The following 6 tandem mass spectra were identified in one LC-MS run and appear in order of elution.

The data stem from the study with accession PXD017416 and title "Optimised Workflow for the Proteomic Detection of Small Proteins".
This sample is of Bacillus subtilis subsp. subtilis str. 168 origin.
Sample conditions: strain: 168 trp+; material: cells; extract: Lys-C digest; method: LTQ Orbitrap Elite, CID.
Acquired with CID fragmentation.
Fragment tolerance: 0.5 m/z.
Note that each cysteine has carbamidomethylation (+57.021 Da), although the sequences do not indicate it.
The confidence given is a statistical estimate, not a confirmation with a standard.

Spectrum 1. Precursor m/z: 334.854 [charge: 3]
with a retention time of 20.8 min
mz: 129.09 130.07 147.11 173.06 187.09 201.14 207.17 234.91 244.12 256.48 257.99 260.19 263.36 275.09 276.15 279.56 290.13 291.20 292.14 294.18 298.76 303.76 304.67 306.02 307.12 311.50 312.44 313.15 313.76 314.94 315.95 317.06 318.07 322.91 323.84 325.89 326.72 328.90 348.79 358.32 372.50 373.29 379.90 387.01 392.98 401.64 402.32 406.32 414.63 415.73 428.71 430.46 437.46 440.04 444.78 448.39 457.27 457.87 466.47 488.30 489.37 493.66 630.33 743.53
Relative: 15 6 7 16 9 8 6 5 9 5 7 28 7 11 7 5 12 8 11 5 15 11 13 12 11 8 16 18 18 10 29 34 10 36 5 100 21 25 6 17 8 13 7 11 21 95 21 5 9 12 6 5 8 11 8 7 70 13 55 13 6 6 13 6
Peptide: AEKGEDILK
Estimated confidence: 99%
Lower-ranked matches: n/a
Modified residues: none
Calculated monoisotopic mass: 1001.5393 Da
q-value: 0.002
Residues whose order the peaks leave open: K3-E5
Peak labels: 401.64 (y(7)++), 457.27 (y(8)-H2O++), 466.47 (y(8)++), 315.95 (b(6)++), 260.19 (y(2)), 173.06 (a(2)), 129.09 (y(1)-H2O), 488.30 (y(4)), 630.33 (b(6)), 373.29 (y(3)), 187.09 (y(3)++), 201.14 (b(2)), 311.50 (y(8)+++), 147.11 (y(1)), 428.71 (b(8)++)

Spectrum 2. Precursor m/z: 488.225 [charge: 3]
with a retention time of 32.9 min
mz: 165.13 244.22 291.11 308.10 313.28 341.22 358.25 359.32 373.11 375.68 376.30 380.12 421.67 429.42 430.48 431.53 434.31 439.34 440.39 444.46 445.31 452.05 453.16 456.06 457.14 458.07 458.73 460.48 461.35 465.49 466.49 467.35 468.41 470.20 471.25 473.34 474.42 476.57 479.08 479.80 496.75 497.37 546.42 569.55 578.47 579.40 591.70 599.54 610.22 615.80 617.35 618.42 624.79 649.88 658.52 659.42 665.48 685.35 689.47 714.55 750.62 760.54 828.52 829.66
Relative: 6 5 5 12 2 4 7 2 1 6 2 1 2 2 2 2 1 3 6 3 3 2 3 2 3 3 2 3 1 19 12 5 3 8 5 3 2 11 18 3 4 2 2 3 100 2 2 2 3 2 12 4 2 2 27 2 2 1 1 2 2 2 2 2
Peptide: FCYLESGRSSEK
Estimated confidence: 90%
Lower-ranked matches: n/a
Modified residues: only the fixed ones
Calculated monoisotopic mass: 1461.6558 Da
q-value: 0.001
Residues whose order the peaks leave open: S6-K12
Peak labels: 578.47 (y(10)++), 658.52 (y(11)++), 308.10 (b(2)), 440.39 (y(8)++), 375.68 (y(7)++), 496.75 (y(9)++), 453.16 (b(3)-H2O)

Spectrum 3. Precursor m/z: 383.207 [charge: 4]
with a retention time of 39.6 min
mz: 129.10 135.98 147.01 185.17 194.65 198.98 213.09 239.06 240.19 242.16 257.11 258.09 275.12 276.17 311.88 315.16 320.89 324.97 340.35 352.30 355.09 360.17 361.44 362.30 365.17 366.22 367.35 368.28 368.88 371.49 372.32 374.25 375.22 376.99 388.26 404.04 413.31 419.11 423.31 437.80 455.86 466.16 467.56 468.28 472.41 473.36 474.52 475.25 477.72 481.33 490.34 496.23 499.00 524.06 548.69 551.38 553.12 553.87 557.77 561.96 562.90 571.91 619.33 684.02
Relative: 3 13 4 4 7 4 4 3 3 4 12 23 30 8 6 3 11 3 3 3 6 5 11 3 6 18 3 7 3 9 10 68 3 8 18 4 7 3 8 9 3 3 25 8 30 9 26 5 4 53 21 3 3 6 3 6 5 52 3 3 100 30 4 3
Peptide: EQHERVLSYIQK
Estimated confidence: 99%
Lower-ranked matches: n/a
Modified residues: none
Calculated monoisotopic mass: 1528.7998 Da
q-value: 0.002
Residues whose order the peaks leave open: E1-Q2, H3-E4, R5-S8
Peak labels: 562.90 (b(9)-H2O++), 481.33 (b(8)-H2O++), 571.91 (b(9)++), 275.12 (y(2)), 258.09 (b(2)), 490.34 (b(8)++), 388.26 (y(3)), 135.98 (imm. Y), 257.11 (y(2)-H2O), 437.80 (b(7)-H2O++), 551.38 (y(4)), 524.06 (b(4)), 147.01 (y(1))

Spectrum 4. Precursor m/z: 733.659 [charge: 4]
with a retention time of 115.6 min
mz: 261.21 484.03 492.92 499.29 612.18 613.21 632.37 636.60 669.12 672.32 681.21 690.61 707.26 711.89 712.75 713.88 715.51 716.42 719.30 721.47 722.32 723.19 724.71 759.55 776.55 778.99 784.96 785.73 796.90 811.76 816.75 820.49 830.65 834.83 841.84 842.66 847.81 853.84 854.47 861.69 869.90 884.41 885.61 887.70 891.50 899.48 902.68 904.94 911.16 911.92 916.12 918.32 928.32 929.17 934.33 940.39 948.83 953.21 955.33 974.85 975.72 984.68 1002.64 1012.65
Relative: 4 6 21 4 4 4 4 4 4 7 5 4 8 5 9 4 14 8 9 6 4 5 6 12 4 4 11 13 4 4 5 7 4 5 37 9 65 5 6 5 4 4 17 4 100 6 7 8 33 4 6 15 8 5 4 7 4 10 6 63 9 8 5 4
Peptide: LFMPIRVAVTGQTHGPELPQSIELIGK
Estimated confidence: 99%
Lower-ranked matches: n/a
Modified residues: none
Calculated monoisotopic mass: 2930.6052 Da
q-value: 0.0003
Residues whose order the peaks leave open: L1-F2, P4-A8, G11-H14, G15-E17, P19-S21, I22-K27
Peak labels: 891.50 (y(25)+++), 847.81 (y(24)+++), 974.85 (b(18)++), 492.92 (y(9)++), 918.32 (b(17)++), 759.55 (y(7) or y(14)++), 953.21 (y(18)++), 928.32 (b(8)), 984.68 (y(9)), 902.68 (y(17)++), 672.32 (y(6)), 1002.64 (y(19)++), 929.17 (b(8) isotope), 776.55 (b(14)++), 261.21 (b(2))

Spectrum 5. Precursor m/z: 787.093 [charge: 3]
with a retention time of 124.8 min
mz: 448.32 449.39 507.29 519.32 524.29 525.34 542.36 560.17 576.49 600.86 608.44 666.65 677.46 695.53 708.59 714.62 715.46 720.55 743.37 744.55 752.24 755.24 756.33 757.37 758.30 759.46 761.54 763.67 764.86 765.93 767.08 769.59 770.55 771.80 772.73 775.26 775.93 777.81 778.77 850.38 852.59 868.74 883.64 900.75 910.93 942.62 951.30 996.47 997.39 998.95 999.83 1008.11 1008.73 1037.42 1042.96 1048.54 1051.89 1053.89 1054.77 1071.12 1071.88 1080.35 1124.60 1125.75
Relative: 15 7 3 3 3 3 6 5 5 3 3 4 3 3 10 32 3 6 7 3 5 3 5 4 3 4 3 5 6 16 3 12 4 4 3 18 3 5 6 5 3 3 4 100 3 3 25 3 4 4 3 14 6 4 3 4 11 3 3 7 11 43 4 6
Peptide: SLGSNTPINM[Oxidation]IRATLQGLSELK
Estimated confidence: 90%
Lower-ranked matches: n/a
Modified residues: oxidation on M10
Calculated monoisotopic mass: 2358.2577 Da
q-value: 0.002
Residues whose order the peaks leave open: S1-L2, P7-K22
Peak labels: 900.75 (y(16)++), 1080.35 (y(20)++), 714.62 (y(20)-H2O+++), 951.30 (y(17)++), 1008.11 (y(18)++), 1071.88 (y(20)-NH3++), 1051.89 (y(19)++), 560.17 (b(6))

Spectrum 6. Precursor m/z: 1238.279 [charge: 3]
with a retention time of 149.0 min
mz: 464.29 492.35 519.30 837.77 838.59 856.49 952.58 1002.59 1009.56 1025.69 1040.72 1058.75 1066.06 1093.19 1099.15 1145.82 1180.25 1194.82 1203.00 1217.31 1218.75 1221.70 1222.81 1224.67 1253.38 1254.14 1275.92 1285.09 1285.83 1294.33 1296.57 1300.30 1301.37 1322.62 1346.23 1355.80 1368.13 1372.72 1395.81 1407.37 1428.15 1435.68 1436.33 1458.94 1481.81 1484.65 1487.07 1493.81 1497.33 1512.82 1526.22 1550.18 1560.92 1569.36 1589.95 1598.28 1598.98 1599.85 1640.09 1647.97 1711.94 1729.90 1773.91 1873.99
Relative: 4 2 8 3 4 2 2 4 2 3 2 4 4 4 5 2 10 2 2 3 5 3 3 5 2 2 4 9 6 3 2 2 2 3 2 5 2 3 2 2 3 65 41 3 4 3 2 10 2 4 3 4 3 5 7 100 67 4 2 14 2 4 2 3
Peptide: AGGAYVPIDPGFPAERIQYILEDCGADFILTESK
Estimated confidence: 90%
Lower-ranked matches: n/a
Modified residues: only the fixed ones
Calculated monoisotopic mass: 3711.8131 Da
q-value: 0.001
Residues whose order the peaks leave open: A1-V6, P7-D9, P10-F12, P13-R16, Y19-L21, D23-A26, D27-L30, T31-K34
Peak labels: 1598.28 (y(28)++), 1598.98 (b(16)), 1435.68 (y(25)++), 1285.09 (y(22)++), 519.30 (b(6)), 1355.80 (y(12)), 1224.67 (b(13)-H2O), 464.29 (y(4)), 1599.85 (b(16) isotope), 1873.99 (y(16)), 1484.65 (y(13)), 1711.94 (b(17)), 952.58 (y(8)), 1145.82 (b(12))